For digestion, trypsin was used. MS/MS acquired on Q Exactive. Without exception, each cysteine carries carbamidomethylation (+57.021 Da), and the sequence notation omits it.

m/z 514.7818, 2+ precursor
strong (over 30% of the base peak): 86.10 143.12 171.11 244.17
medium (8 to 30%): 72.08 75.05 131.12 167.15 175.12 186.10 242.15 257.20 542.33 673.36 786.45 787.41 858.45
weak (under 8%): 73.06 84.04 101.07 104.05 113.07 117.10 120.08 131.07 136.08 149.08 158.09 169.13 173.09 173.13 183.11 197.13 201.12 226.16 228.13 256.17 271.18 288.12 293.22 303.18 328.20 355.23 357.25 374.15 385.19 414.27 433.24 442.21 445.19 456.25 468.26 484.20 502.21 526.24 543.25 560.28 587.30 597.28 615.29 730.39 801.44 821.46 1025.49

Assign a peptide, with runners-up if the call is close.
GIAGGMGAGLPK (confidence 0.99)

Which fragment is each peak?
a2 = 143.12, immonium L/I = 86.10, y2 = 244.17, b2 = 171.11, b3 = 242.15, y6 = 542.33, y9 = 787.41, y10 = 858.45, y7 = 673.36, b7-H2O = 526.24, b8-H2O = 597.28, y2-H2O = 226.16, y8 = 730.39, y4 = 414.27, a8 = 587.30, immonium M = 104.05, b8 = 615.29, y3 = 357.25